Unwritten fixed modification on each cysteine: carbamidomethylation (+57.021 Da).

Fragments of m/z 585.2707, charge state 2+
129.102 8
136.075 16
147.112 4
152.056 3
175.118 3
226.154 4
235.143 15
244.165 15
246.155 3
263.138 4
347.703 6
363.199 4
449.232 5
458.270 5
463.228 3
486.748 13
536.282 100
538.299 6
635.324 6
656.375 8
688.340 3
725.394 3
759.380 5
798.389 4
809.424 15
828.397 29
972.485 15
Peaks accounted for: 147.11 is y1 | 244.17 is y2 | 263.14 is b2 | 688.34 is b6 | 759.38 is b7 | 129.10 is y1-H2O | 226.15 is y2-H2O | 538.30 is y6-H3PO4 | 347.70 is y7-H3PO4²⁺ | 809.42 is y8-H3PO4 | 972.49 is y9-H3PO4 | 486.75 is y9-H3PO4²⁺ | 828.40 is b8-H3PO4 | 463.23 is b9-H3PO4²⁺ | 235.14 is a2 | 536.28 is precursor-H3PO4²⁺ | 136.08 is imm. Y
Top hit: VYDRPGAS[+79.9663]PK
Posterior probability: 0.99
Elemental formula: C48H77N14O18P
Bond coverage: 5 of 9
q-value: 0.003
Source protein: Nuclear pore complex protein Nup160 (NUP160, Q12769)
Location: 1150-1159
Protein's organism: Homo sapiens
Neutral mass: 1168.527 Da
Peptide ends: one end was not made by the enzyme

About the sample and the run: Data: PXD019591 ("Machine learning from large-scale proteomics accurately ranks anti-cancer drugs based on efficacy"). Species of origin: Homo sapiens. The sample: material: cancer cell line. For digestion, trypsin was used. The experiment used Q Exactive Plus as its mass spectrometer.